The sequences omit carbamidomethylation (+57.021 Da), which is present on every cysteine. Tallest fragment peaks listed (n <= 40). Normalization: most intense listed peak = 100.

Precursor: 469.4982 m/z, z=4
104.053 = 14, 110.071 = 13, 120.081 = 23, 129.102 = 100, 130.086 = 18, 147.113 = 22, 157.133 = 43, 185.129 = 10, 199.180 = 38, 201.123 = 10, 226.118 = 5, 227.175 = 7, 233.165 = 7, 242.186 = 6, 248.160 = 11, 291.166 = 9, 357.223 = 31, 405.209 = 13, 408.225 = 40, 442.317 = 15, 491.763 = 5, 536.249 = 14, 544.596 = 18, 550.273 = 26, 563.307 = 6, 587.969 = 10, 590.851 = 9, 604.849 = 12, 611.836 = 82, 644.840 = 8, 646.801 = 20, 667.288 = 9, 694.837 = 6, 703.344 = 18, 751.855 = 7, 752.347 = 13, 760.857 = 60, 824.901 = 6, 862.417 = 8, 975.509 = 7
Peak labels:
ion	m/z
y1-H2O	129.10
y13^2	760.86
int IA-CO	157.13
a2	199.18
y14^3	550.27
F immonium	120.08
y1	147.11
y11^2	646.80
y1-NH3	130.09
y12^2	703.34
M immonium	104.05
y5	536.25
H immonium	110.07
y13-NH3^2	752.35
y4	405.21
b10^2	604.85
int IA	185.13
y15^3	587.97
y6	667.29
y3	291.17
y13-H2O^2	751.86
b2	227.18
int LK	242.19
y14^2	824.90
y12-NH3^2	694.84
Best candidate: ILKDIANRFHMMNGSK
Match confidence: 0.99
Modified residues: none
Monoisotopic mass: 1873.9655 Da
Error: -1.0 ppm
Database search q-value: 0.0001
Organism: Homo sapiens
Measured neutral mass: 1873.964 Da
Residues the ladder does not order: A6-H10, G14-S15

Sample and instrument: Species: Homo sapiens. Sample details: material: brain; extract: sarkosyl-insoluble fraction; method: label-free LC-MS/MS, Q Exactive Plus. Digestion was done with trypsin. Fragmentation | HCD.